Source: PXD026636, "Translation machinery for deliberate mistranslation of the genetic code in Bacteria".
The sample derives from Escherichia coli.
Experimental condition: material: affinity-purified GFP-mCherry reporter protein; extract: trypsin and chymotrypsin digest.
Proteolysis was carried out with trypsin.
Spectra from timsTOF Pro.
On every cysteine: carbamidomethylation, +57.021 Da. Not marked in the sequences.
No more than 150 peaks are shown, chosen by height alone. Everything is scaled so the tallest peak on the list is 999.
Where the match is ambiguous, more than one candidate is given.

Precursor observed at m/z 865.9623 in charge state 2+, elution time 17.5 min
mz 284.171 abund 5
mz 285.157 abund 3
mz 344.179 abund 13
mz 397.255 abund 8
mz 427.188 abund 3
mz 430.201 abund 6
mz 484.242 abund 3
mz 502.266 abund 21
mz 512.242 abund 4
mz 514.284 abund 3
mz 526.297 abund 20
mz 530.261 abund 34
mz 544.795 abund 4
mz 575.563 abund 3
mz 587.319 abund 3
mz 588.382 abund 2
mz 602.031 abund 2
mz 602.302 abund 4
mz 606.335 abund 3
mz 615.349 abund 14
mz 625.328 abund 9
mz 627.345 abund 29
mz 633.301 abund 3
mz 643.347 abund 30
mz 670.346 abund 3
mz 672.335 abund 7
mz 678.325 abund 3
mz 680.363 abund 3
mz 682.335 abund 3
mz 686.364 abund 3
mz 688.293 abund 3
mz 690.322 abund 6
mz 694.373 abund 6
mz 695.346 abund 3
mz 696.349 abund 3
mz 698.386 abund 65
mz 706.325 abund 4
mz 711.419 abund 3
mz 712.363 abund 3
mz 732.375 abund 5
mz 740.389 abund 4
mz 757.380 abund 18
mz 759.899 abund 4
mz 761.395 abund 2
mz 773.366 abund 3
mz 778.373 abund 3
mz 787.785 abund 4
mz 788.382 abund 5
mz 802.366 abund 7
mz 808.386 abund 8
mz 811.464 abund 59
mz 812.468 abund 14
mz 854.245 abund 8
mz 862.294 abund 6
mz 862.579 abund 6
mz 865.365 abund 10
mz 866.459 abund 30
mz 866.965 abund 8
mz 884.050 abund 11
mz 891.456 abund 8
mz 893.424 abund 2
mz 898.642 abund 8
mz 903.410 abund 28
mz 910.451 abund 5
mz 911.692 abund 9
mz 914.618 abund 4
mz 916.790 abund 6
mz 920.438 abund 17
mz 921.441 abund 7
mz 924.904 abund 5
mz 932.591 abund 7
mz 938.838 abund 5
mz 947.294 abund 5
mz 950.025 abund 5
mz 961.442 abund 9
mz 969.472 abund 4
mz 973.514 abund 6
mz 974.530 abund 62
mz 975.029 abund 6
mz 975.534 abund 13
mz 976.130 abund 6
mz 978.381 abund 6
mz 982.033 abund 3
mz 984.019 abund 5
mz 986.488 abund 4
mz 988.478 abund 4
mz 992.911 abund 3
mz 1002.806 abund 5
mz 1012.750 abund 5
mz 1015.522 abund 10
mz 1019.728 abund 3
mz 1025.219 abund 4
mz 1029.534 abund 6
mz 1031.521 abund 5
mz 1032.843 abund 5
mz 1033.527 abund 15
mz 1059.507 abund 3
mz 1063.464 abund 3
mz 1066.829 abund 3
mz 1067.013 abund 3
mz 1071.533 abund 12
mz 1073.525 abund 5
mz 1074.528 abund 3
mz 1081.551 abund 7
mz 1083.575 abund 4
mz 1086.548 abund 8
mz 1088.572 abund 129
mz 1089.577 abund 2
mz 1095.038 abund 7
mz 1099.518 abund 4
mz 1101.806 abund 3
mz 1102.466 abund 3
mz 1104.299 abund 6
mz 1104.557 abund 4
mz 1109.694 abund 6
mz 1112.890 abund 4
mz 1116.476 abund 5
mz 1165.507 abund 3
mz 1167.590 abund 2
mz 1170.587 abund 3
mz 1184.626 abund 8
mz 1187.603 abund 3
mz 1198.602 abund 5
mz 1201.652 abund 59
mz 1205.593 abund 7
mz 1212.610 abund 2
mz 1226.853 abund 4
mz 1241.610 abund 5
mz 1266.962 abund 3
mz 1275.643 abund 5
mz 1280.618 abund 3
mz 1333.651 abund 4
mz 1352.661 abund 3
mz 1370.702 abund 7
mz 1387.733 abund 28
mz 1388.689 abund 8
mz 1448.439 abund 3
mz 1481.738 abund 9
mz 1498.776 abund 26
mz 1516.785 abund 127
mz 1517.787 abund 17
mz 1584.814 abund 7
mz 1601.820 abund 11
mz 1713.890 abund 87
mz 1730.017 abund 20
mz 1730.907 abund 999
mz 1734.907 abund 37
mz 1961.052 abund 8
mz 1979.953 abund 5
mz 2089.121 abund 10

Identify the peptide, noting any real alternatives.
1) TIEWLNYIATELHK (firm, 99%)

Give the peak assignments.
284.171 is y2; 344.179 is b3; 397.255 is y3; 502.266 is a4; 512.242 is b4-18; 526.297 is y4; 530.261 is b4; 544.795 is y9^2+; 615.349 is a5; 625.328 is b5-18; 627.345 is y5; 643.347 is b5; 680.363 is y6-18; 694.373 is y11^2+; 698.386 is y6; 757.380 is b6; 811.464 is y7; 812.468 is y7 isotope; 903.410 is b7-17; 920.438 is b7; 921.441 is b7 isotope; 974.530 is y8; 975.534 is y8 isotope; 1015.522 is b8-18; 1033.527 is b8; 1071.533 is y9-17; 1086.548 is b9-18; 1088.572 is y9; 1089.577 is y9 isotope; 1104.557 is b9; 1184.626 is y10-17; 1187.603 is b10-18; 1201.652 is y10; 1370.702 is y11-17; 1387.733 is y11; 1498.776 is y12-18; 1516.785 is y12; 1517.787 is y12 isotope; 1584.814 is b13; 1730.907 is precursor

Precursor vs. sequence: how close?
m/z calculated: 865.9592. Resulting error: +3.5 ppm.

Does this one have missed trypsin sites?
There are none.

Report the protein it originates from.
Glutathione S-transferase GstA (gstA, P0A9D3), residues 94 to 107.